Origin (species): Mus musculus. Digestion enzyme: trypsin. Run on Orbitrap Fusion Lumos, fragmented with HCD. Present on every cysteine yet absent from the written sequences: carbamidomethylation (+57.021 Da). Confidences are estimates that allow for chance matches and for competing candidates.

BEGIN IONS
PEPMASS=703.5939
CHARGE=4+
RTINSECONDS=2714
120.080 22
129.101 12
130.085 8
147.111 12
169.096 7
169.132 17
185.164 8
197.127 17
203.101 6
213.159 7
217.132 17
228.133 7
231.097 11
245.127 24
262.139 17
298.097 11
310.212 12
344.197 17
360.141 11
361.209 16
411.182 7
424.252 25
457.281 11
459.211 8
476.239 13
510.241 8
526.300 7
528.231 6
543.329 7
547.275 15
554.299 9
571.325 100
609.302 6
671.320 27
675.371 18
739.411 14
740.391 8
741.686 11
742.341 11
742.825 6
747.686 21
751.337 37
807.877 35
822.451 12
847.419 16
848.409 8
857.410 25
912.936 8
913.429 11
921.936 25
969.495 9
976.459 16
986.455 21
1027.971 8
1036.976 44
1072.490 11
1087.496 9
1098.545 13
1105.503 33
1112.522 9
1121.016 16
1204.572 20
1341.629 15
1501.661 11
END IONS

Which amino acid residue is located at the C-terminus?
K, that is, lysine.

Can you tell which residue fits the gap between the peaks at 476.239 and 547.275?
The separation is 71.036, consistent with alanine (A) at residue mass 71.037.

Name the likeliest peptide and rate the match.
FPVLNPATEEVICHVEEGDKADVDK
Probability correct: 95%

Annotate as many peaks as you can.
120.080 -> Imm-F | 129.101 -> y1-H2O | 130.085 -> y1-NH3 | 147.111 -> y1 | 169.096 -> internal-PA | 169.132 -> internal-PV-CO | 185.164 -> internal-VL-CO | 197.127 -> internal-PV | 203.101 -> internal-TE-CO | 213.159 -> internal-VL | 217.132 -> a2 | 228.133 -> internal-LN | 231.097 -> internal-TE | 245.127 -> b2 | 262.139 -> y2 | 298.097 -> internal-CH | 310.212 -> internal-PVL | 344.197 -> b3 | 360.141 -> internal-TEE | 361.209 -> y3 | 411.182 -> internal-ICH | 457.281 -> b4 | 459.211 -> y4-NH3 | 476.239 -> y4 | 528.231 -> internal-PATEE | 543.329 -> a5 | 547.275 -> y5 | 554.299 -> b5-NH3 | 571.325 -> b5 | 671.320 -> y12++ | 675.371 -> y6 | 739.411 -> b7 | 742.825 -> y13-NH3++ | 747.686 -> y20+++ | 751.337 -> y13++ | 807.877 -> y14++ | 822.451 -> b8-H2O | 847.419 -> y8 | 848.409 -> y15-H2O++ | 857.410 -> y15++ | 912.936 -> y16-H2O++ | 913.429 -> y16-NH3++ | 921.936 -> y16++ | 969.495 -> b9 | 976.459 -> y9 | 986.455 -> y17++ | 1027.971 -> y18-H2O++ | 1036.976 -> y18++ | 1072.490 -> y19++ | 1087.496 -> y10-H2O | 1098.545 -> b10 | 1105.503 -> y10 | 1112.522 -> y20-NH3++ | 1121.016 -> y20++ | 1204.572 -> y11 | 1341.629 -> y12 | 1501.661 -> y13

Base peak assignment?
Peak m/z 571.325 -> b5: the first 5 residues (FPVLN), charge 1+.

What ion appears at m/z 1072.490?
The signal at m/z 1072.490 corresponds to y19++, namely the last 19 residues (ATEEVICHVEEGDKADVDK), charge 2+.